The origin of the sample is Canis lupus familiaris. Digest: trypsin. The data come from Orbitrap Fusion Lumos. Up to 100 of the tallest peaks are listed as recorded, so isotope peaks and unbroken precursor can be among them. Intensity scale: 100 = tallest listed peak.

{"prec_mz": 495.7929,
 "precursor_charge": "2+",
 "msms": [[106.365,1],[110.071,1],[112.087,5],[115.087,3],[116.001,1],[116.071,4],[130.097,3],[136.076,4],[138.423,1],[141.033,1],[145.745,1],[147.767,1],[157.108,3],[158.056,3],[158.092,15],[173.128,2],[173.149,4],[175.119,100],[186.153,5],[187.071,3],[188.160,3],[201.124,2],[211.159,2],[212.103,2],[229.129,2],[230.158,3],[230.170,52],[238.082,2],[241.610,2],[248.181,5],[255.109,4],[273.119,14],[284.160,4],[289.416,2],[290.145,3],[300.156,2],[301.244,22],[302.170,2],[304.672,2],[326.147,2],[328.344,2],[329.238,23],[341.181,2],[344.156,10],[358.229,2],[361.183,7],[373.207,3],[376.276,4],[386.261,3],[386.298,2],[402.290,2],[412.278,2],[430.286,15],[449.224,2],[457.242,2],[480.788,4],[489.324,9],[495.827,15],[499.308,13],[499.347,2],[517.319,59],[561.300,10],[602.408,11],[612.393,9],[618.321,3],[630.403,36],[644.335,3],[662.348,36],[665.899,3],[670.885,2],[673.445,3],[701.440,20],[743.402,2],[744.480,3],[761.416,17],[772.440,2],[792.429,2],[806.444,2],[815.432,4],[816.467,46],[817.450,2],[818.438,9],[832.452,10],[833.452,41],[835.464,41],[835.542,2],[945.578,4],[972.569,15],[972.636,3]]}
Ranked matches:
1. (tmt)-VTSIADR [very strong]
Theoretical neutral mass: 989.5708 Da | Precursor error: +0.4 ppm | Bond coverage: 6 of 6 | Precursor neutral mass: 989.571 Da | Residues the ladder does not order: none
Peak annotations:
112.087	Imm-R-NH3
157.108	y1-H2O
158.092	y1-NH3
173.128	int(SI-CO)
175.119	y1
187.071	int(AD)
201.124	int(SI)
230.170	whole tag
273.119	y2-NH3
284.160	int(TSI-H2O)
290.145	y2
300.156	int(IAD)
301.244	a1
302.170	int(TSI)
329.238	b1
344.156	y3-NH3
361.183	y3
373.207	int(TSIA)
402.290	a2
412.278	b2-H2O
430.286	b2
457.242	y4-NH3
489.324	a3
499.308	b3-H2O
517.319	b3
561.300	y5
602.408	a4
612.393	b4-H2O
630.403	b4
644.335	y6-H2O
662.348	y6
673.445	a5
701.440	b5
816.467	b6